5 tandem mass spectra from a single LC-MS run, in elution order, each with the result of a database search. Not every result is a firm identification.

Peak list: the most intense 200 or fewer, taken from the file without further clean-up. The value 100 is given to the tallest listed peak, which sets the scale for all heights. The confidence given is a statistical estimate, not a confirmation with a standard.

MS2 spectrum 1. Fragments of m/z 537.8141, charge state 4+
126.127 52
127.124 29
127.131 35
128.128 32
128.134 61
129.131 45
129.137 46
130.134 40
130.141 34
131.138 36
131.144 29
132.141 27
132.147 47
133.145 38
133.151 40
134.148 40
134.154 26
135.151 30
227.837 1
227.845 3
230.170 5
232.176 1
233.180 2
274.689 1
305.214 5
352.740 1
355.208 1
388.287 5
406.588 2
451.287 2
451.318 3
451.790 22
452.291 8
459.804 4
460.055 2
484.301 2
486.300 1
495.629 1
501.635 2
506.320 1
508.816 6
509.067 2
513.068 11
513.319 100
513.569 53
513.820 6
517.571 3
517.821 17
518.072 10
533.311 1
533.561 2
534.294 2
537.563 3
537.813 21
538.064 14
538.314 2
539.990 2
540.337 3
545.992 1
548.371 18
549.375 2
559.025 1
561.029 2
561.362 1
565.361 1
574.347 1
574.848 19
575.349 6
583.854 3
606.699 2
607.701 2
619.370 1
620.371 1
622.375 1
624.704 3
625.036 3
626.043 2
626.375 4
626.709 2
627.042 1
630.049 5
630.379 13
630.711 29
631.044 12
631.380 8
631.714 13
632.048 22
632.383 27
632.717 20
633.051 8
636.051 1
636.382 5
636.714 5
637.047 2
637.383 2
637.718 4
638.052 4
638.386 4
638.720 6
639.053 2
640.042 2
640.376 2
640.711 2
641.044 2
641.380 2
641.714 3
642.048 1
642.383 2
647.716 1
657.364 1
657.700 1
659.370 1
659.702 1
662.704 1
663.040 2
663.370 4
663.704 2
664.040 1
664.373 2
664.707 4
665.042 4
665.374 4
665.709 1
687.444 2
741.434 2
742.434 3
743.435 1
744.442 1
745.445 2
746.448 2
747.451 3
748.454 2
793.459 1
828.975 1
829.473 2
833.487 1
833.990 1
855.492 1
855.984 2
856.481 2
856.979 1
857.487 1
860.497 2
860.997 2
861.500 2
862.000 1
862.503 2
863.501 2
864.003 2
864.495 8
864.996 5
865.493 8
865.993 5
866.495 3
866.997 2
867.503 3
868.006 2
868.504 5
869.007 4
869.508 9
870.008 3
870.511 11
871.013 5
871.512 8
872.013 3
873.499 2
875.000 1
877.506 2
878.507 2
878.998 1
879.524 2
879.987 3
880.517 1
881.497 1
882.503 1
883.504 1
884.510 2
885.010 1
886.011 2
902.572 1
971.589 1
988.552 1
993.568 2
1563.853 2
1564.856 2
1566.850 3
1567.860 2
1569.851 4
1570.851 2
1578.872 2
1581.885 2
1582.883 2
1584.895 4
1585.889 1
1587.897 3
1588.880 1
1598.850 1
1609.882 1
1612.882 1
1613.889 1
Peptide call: [Acetyl]-GDK[TMTpro]K[TMTpro]S[Phospho]PTRPK[TMTpro]
Probability: 0.95
Marked peaks: y1 = 451.32; y2 = 548.37; y2++ = 274.69; y3++ = 352.74; y5 = 902.57; y5++ = 451.79; y8++++ = 484.30; b4++ = 540.34; b8+++ = 534.29; y3-NH3 = 687.44; y6-H3PO4 = 971.59; y6-H3PO4++ = 486.30; y7-H2O++ = 742.43; b5-H3PO4++ = 574.85; a3 = 619.37; prec-H3PO4++++ = 513.32; prec-H2O++++ = 533.31; prec-NH3++++ = 533.56; prec++++ = 537.81; internal PTR = 355.21; whole tag = 305.21; reporter = 126.13; reporter = 127.12; reporter = 127.13; reporter = 128.13; reporter = 128.13; reporter = 129.13; reporter = 129.14; reporter = 130.13; reporter = 130.14; reporter = 131.14; reporter = 131.14; reporter = 132.14; reporter = 132.15; reporter = 133.15; reporter = 133.15; reporter = 134.15; reporter = 134.15; reporter = 135.15; y5++ isotope = 452.29; prec-H3PO4++++ isotope = 513.57; prec-H3PO4++++ 2nd isotope = 513.82; prec++++ isotope = 538.06; prec++++ 2nd isotope = 538.31; y2 isotope = 549.38; b5-H3PO4++ isotope = 575.35

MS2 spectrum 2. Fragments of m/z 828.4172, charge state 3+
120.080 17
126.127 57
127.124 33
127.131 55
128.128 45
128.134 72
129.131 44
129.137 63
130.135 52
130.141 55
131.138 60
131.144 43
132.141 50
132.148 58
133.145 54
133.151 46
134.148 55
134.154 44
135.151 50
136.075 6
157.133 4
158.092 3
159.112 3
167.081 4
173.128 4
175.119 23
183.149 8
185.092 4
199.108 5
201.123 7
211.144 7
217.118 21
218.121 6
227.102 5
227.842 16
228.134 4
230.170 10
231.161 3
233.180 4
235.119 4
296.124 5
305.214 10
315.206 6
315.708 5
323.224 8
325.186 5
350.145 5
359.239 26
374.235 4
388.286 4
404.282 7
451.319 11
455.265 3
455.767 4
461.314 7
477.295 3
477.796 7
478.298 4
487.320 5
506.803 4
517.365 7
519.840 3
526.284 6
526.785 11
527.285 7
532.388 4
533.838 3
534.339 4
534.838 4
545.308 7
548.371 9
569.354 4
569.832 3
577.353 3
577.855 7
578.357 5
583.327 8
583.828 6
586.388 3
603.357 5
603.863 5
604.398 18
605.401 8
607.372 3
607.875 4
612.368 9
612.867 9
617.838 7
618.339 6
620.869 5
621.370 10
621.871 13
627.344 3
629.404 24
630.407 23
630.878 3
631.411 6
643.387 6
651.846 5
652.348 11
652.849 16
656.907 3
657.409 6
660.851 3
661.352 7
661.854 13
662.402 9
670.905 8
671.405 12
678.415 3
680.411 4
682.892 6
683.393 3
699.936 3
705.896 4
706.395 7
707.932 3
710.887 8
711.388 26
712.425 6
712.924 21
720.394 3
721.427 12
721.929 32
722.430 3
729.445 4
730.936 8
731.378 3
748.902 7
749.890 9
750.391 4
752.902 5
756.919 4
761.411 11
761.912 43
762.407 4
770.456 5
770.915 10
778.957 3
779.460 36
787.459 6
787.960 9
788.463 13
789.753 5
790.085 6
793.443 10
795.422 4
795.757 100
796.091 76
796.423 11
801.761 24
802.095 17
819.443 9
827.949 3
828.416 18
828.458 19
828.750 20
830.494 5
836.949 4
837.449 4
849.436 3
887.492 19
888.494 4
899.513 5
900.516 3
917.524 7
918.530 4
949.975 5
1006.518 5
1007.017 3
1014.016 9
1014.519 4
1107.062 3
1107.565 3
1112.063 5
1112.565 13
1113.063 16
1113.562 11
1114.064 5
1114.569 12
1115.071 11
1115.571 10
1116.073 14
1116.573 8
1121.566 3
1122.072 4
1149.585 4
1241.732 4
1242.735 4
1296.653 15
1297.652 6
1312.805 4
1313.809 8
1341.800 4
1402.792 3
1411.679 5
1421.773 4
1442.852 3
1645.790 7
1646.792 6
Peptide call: [TMTpro]-S[Phospho]LPRPHDFFDAQTLDAIR
Probability: 0.90
Marked peaks: y1 = 175.12; y3 = 359.24; y8 = 887.49; y10 = 1149.59; y11 = 1296.65; y12 = 1411.68; y14 = 1645.79; y16++ = 949.98; y17++ = 1006.52; y1-NH3 = 158.09; b2-H3PO4 = 487.32; b7-H3PO4++ = 545.31; b10-H3PO4++ = 749.89; b12-H3PO4++ = 849.44; b15-H3PO4++ = 1014.02; prec-H3PO4+++ = 795.76; prec+++ = 828.42; internal PHD = 350.15; Imm-F = 120.08; whole tag = 305.21; reporter = 126.13; reporter = 127.12; reporter = 127.13; reporter = 128.13; reporter = 128.13; reporter = 129.13; reporter = 129.14; reporter = 130.14; reporter = 130.14; reporter = 131.14; reporter = 131.14; reporter = 132.14; reporter = 132.15; reporter = 133.15; reporter = 133.15; reporter = 134.15; reporter = 134.15; reporter = 135.15; b10-H3PO4++ isotope = 750.39; prec-H3PO4+++ isotope = 796.09; prec-H3PO4+++ 2nd isotope = 796.42; prec+++ isotope = 828.75; y8 isotope = 888.49; y17++ isotope = 1007.02; b15-H3PO4++ isotope = 1014.52; y11 isotope = 1297.65; y14 isotope = 1646.79

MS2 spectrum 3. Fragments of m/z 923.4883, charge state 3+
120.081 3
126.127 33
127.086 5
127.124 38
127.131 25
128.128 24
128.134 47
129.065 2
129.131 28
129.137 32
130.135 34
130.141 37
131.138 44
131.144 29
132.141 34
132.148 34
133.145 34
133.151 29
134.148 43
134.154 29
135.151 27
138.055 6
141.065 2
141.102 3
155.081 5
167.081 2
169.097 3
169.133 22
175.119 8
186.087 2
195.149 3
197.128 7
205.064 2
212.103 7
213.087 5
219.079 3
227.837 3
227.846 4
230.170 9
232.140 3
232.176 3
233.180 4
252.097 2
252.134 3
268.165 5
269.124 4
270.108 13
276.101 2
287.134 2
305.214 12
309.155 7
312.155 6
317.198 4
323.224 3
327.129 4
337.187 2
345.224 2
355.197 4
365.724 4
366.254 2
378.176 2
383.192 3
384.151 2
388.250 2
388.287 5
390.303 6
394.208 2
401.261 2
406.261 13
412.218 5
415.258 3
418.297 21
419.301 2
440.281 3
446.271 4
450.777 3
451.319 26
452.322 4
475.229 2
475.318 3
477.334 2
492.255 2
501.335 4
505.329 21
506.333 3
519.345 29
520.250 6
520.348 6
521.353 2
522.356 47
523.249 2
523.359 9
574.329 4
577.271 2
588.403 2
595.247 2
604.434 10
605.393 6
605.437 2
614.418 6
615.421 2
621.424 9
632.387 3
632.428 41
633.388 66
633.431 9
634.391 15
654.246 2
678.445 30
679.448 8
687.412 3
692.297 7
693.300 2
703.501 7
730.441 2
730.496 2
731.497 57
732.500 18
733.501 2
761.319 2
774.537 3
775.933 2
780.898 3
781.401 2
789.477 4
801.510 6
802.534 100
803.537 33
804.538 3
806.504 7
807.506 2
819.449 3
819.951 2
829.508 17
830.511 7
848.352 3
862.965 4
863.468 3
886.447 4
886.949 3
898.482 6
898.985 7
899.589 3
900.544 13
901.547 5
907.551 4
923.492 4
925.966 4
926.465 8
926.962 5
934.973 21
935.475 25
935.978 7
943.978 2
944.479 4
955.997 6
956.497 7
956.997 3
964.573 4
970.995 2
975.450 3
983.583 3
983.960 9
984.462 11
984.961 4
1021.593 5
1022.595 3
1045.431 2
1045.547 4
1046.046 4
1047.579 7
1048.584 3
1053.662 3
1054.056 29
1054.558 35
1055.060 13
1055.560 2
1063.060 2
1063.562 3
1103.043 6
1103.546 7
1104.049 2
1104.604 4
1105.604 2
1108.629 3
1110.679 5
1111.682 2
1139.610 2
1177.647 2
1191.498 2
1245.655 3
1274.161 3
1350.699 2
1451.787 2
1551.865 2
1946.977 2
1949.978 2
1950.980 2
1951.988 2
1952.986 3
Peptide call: [TMTpro]-LTLVAPPGGPNGDS[Phospho]SGGTQGVAK[TMTpro]
Probability: 0.90
Runners-up: [TMTpro]-LTLVAPPGGPNGDSS[Phospho]GGTQGVAK[TMTpro] (0.10)
Same sequence; the site is what is uncertain.
Marked peaks (first sequence): y1 = 451.32; y2 = 522.36; y3 = 621.42; y4 = 678.45; y5 = 806.50; y6 = 907.55; y7 = 964.57; y8 = 1021.59; y9 = 1108.63; y18++ = 983.96; b1 = 418.30; b2 = 519.35; b3 = 632.43; b4 = 731.50; b5 = 802.53; b6 = 899.59; b8 = 1053.66; b9 = 1110.68; y2-NH3 = 505.33; y5-NH3 = 789.48; y10-H3PO4 = 1177.65; y14-H3PO4++ = 780.90; y17-H3PO4++ = 886.45; y18-H3PO4++ = 934.97; y18-NH3++ = 975.45; b2-H2O = 501.34; b3-H2O = 614.42; a1 = 390.30; a3 = 604.43; a4 = 703.50; a5 = 774.54; internal PG-CO = 127.09; internal AP-CO = 141.10; internal PG = 155.08; internal AP = 169.10; internal QG = 186.09; internal PN = 212.10; internal PPG = 252.13; internal VAP = 268.17; internal GPN = 269.12; internal GTQ = 287.13; internal PPGG = 309.16; internal PNGD = 384.15; internal PPGGPN = 520.25; whole tag = 305.21; reporter = 126.13; reporter = 127.12; reporter = 127.13; reporter = 128.13; reporter = 128.13; reporter = 129.13; reporter = 129.14; reporter = 130.14; reporter = 130.14; reporter = 131.14; reporter = 131.14; reporter = 132.14; reporter = 132.15; reporter = 133.15; reporter = 133.15; reporter = 134.15; reporter = 134.15; reporter = 135.15; b1 isotope = 419.30; y1 isotope = 452.32; y2-NH3 isotope = 506.33; b2 isotope = 520.35; b2 2nd isotope = 521.35; y2 isotope = 523.36; a3 isotope = 605.44; b3-H2O isotope = 615.42; b3 isotope = 633.43; y4 isotope = 679.45; b4 isotope = 732.50; b4 2nd isotope = 733.50; y14-H3PO4++ isotope = 781.40; b5 isotope = 803.54; b5 2nd isotope = 804.54; y5 isotope = 807.51; y17-H3PO4++ isotope = 886.95; y18-H3PO4++ isotope = 935.48; y18-H3PO4++ 2nd isotope = 935.98; y18++ isotope = 984.46; y18++ 2nd isotope = 984.96; y8 isotope = 1022.60; b9 isotope = 1111.68

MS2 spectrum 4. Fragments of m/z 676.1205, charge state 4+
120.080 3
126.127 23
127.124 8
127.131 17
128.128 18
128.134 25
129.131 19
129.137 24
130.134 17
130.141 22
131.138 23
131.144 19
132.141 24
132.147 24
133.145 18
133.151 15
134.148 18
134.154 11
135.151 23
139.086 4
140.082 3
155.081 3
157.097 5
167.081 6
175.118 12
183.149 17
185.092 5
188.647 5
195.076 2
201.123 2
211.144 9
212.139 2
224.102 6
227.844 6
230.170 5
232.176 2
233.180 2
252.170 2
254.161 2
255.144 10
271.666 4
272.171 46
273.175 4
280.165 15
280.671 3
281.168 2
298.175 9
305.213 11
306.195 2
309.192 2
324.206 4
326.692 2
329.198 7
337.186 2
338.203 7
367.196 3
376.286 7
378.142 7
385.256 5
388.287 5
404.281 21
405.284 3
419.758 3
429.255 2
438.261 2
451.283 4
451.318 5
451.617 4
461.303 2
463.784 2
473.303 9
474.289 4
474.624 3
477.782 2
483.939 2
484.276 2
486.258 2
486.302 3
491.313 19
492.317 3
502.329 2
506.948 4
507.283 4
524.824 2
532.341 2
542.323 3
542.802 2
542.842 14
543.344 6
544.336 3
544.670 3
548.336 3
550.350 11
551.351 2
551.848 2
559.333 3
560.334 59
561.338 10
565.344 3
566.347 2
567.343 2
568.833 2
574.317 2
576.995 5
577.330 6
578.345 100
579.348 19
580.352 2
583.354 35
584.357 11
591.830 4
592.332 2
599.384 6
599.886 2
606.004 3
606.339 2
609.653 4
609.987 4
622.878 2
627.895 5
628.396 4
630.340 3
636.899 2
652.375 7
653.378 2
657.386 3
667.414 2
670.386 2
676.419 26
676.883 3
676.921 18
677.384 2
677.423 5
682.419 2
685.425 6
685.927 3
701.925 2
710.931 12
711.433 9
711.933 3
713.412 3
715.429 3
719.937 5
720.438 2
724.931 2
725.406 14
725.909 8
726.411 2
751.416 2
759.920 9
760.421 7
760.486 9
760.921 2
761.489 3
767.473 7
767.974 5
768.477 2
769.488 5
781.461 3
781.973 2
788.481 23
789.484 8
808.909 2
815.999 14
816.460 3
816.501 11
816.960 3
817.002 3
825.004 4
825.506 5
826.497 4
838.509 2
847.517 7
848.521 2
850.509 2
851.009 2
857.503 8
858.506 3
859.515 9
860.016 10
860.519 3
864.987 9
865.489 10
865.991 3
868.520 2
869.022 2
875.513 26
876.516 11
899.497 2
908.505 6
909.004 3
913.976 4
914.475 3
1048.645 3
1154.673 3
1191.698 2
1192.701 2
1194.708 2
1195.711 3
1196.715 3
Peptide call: [TMTpro]-VSSPLSPLS[Phospho]PGIK[TMTpro]S[Phospho]PTIPR
Probability: 0.99
Marked peaks: y1 = 175.12; y2 = 272.17; y3 = 385.26; y4 = 486.30; y5 = 583.35; y7++ = 591.83; y10++ = 725.41; y10+++ = 483.94; y11++ = 808.91; y13++ = 913.98; y13+++ = 609.65; b1 = 404.28; b2 = 491.31; b3 = 578.35; b5 = 788.48; b6 = 875.51; y2-H2O = 254.16; y2-NH3 = 255.14; y5-H2O = 565.34; y6-H3PO4 = 652.38; y6-H3PO4++ = 326.69; y7-H3PO4++ = 542.84; y8-H3PO4++ = 599.38; y9-H3PO4++ = 627.90; y11-H3PO4++ = 759.92; y12-H3PO4++ = 816.46; y13-H3PO4++ = 864.99; y14-H3PO4++ = 908.51; b2-H2O = 473.30; b3-H2O = 560.33; b4-H2O = 657.39; b6-H2O = 857.50; b9-H3PO4 = 1154.67; a1 = 376.29; a3 = 550.35; a5 = 760.49; a6 = 847.52; internal PG = 155.08; internal SP-CO = 157.10; internal SP-H2O = 167.08; internal PL-CO = 183.15; internal SP = 185.09; internal LS = 201.12; internal PL = 211.14; internal SPL-H2O = 280.17; internal SPL = 298.18; internal PLS[Phospho] = 378.14; whole tag = 305.21; reporter = 126.13; reporter = 127.12; reporter = 127.13; reporter = 128.13; reporter = 128.13; reporter = 129.13; reporter = 129.14; reporter = 130.13; reporter = 130.14; reporter = 131.14; reporter = 131.14; reporter = 132.14; reporter = 132.15; reporter = 133.15; reporter = 133.15; reporter = 134.15; reporter = 134.15; reporter = 135.15; y2 isotope = 273.18; internal SPL-H2O isotope = 281.17; b1 isotope = 405.28; y10+++ isotope = 484.28; b2 isotope = 492.32; y7-H3PO4++ isotope = 543.34; a3 isotope = 551.35; b3-H2O isotope = 561.34; b3 isotope = 579.35; b3 2nd isotope = 580.35; y5 isotope = 584.36; y7++ isotope = 592.33; y8-H3PO4++ isotope = 599.89; y13+++ isotope = 609.99; y9-H3PO4++ isotope = 628.40; y6-H3PO4 isotope = 653.38; y10++ isotope = 725.91; y10++ 2nd isotope = 726.41; y11-H3PO4++ isotope = 760.42; y11-H3PO4++ 2nd isotope = 760.92; a5 isotope = 761.49; b5 isotope = 789.48; y12-H3PO4++ isotope = 816.96; a6 isotope = 848.52; b6-H2O isotope = 858.51; y13-H3PO4++ isotope = 865.49; y13-H3PO4++ 2nd isotope = 865.99; b6 isotope = 876.52; y14-H3PO4++ isotope = 909.00; y13++ isotope = 914.48

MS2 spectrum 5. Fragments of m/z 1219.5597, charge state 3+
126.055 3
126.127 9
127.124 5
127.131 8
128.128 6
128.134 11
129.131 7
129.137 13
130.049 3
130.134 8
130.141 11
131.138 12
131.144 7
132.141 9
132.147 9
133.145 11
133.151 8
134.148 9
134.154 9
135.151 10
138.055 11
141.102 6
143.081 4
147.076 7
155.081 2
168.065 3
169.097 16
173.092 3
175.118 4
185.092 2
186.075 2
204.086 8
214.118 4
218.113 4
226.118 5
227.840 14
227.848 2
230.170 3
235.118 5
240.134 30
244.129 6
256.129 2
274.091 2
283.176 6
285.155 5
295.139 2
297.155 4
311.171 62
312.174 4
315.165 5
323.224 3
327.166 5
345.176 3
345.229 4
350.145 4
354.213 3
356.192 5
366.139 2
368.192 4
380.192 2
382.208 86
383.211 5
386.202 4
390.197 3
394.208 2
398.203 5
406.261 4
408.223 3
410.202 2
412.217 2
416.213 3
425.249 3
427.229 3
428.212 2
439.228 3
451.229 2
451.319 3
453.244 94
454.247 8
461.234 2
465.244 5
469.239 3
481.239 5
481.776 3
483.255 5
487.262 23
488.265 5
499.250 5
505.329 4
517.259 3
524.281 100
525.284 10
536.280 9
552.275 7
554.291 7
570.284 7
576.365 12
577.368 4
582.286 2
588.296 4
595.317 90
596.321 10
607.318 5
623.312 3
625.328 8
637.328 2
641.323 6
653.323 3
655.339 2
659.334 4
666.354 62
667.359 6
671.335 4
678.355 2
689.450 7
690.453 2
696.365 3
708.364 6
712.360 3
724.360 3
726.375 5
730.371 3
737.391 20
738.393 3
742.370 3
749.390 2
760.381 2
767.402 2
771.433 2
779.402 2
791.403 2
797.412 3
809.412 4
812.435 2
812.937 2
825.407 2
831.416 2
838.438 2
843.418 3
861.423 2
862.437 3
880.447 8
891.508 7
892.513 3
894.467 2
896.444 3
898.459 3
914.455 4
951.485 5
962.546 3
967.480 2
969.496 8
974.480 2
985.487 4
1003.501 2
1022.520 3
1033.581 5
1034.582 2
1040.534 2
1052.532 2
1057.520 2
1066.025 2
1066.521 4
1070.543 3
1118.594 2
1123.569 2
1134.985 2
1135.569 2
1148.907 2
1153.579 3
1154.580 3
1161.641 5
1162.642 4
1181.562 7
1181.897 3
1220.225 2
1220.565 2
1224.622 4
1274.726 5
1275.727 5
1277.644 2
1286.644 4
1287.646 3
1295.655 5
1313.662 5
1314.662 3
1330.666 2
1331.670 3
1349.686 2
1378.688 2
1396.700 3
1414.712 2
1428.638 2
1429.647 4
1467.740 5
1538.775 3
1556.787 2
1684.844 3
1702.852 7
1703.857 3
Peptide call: [TMTpro]-TVAISDAAQLPHDYC[Carbamidomethyl]TTPGGTLFS[Phospho]TT[Phospho]PGGTR
Probability: 0.20
Runners-up: [TMTpro]-TVAISDAAQLPHDYC[Carbamidomethyl]TT[Phospho]PGGTLFSTT[Phospho]PGGTR (0.15); [TMTpro]-TVAISDAAQLPHDY[Phospho]C[Carbamidomethyl]TTPGGTLFSTT[Phospho]PGGTR (0.05); [TMTpro]-TVAISDAAQLPHDYC[Carbamidomethyl]TTPGGTLFS[Phospho]T[Phospho]TPGGTR (0.05)
Same sequence; the site is what is uncertain.
Marked peaks (first sequence): y1 = 175.12; y5 = 487.26; b1 = 406.26; b2 = 505.33; b3 = 576.37; b4 = 689.45; b6 = 891.51; b7 = 962.55; b8 = 1033.58; b9 = 1161.64; b10 = 1274.73; b13++ = 812.44; b17-H2O++ = 1066.03; b17-NH3++ = 1066.52; reporter = 126.13; reporter = 127.12; reporter = 127.13; reporter = 128.13; reporter = 128.13; reporter = 129.13; reporter = 129.14; reporter = 130.13; reporter = 130.14; reporter = 131.14; reporter = 131.14; reporter = 132.14; reporter = 132.15; reporter = 133.15; reporter = 133.15; reporter = 134.15; reporter = 134.15; reporter = 135.15; y5 isotope = 488.27; b3 isotope = 577.37; b4 isotope = 690.45; b13++ isotope = 812.94; b6 isotope = 892.51; b8 isotope = 1034.58; b9 isotope = 1162.64; b10 isotope = 1275.73

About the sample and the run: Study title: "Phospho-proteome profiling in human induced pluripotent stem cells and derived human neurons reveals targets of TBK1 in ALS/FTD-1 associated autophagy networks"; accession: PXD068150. Origin (species): Homo sapiens. The sample: method: TMTpro 18-plex, Orbitrap HCD MS2. Proteolytic enzyme: trypsin. MS2 fragmentation method: HCD.